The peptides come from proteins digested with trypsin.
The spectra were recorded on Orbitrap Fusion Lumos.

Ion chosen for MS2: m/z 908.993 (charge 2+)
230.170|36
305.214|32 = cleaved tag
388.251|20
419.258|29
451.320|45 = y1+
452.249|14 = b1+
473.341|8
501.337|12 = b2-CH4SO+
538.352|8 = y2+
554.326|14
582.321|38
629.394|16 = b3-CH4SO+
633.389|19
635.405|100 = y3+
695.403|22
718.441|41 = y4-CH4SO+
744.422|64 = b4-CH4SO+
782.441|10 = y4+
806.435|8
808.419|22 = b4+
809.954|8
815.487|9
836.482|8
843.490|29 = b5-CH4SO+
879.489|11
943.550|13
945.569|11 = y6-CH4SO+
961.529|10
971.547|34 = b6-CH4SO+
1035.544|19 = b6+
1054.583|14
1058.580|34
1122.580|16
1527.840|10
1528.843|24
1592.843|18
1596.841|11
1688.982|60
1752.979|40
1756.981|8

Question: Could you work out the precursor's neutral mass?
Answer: 1815.971 Da, the result of (m/z minus 1.00728) times 2.

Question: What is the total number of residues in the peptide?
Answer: The peptide has 10 residues.

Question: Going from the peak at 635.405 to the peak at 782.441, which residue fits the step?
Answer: gap=147.036; residue=methionine (M) with oxidation; residue mass=147.035

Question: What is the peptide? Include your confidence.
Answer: [TMTpro]-M[Oxidation]LQDVQM[Oxidation]PSK[TMTpro]
Posterior probability: 99%

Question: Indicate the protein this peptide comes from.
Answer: Dipeptidyl peptidase 4 (Dpp4, P28843), residues 497 to 506.

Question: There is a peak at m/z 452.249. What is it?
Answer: What appears at m/z 452.249 is b1+, namely the first residue (M), charge 1+.

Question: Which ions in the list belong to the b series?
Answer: b1, b4 and b6.